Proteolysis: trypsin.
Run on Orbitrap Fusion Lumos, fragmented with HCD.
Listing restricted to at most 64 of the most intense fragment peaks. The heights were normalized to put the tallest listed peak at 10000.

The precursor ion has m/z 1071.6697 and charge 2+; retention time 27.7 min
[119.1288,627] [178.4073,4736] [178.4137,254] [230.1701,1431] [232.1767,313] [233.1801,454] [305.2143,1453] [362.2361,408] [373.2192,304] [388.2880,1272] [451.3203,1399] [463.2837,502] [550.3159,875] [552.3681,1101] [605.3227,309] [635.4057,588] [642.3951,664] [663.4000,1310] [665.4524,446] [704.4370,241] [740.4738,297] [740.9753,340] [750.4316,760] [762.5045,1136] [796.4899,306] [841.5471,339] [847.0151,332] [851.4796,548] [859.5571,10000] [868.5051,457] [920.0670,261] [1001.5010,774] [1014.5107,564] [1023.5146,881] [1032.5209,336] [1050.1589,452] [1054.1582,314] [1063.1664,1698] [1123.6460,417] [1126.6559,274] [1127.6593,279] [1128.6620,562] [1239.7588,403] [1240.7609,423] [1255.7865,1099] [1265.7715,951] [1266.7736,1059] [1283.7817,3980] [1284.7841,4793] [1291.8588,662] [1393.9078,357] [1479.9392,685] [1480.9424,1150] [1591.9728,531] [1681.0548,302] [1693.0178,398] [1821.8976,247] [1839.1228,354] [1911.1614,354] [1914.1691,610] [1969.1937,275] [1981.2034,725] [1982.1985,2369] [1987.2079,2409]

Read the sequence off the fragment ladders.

Precursor neutral mass is 2141.325 Da (m/z 1071.6697, charge state 2+).

y ions: C-terminus first, starting mass water plus a proton (19.018):
y1 451.3203: +432.3025 = K(+304.21)
y2 552.3681: +101.0478 = T
y3 665.4524: +113.0843 = L/I
y4 762.5045: +97.0521 = P
y5 859.5571: +97.0526 = P
y6 1291.8588: +432.3017 = K(+304.21)
y8 1479.9392: +188.0804 = tentatively G + M, or S + T, order unknown
Step from the final y ion to the whole peptide (MH+): 662.39 = unidentified residues

b ladder (N-terminus first), start = proton (1.007):
b1 362.2361: +361.2288 = G with the terminal +304.21
b2 463.2837: +101.0476 = T
b3 550.3159: +87.0322 = S
b4 663.4000: +113.0841 = L/I
b5 750.4316: +87.0316 = S
b6 851.4796: +101.0480 = T
b7 1283.7817: +432.3021 = K(+304.21)

Spectrum assigned to [+304.2071]-GTSISTK[+304.2071]PPLTK[+304.2071] (calc. 2141.324 Da). Note that the steps do not separate L from I.

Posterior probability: 99%
Explained peaks:
| m/z | ion |
|---|---|
| 451.32 | y1 +K[+304.2071] |
| 552.37 | y2 +T |
| 665.45 | y3 +L |
| 762.50 | y4 +P |
| 859.56 | y5 +P |
| 1291.86 | y6 +K[+304.2071] |
| 1479.94 | y8 +ST |
| 740.47 | y8++ |
| 362.24 | b1 +[+304.2071]-G |
| 463.28 | b2 +T |
| 550.32 | b3 +S |
| 663.40 | b4 +I |
| 750.43 | b5 +S |
| 851.48 | b6 +T |
| 1283.78 | b7 +K[+304.2071] |
| 642.40 | b7++ |
| 841.55 | y5-H2O |
| 1265.77 | b7-H2O |
| 635.41 | a4 |
| 1255.79 | a7 |
| 1063.17 | p-NH3++ |
| 305.21 | cleaved tag |
| 740.98 | y8++ isotope |
| 1266.77 | b7-H2O isotope |
| 1284.78 | b7 isotope |
| 1480.94 | y8 isotope |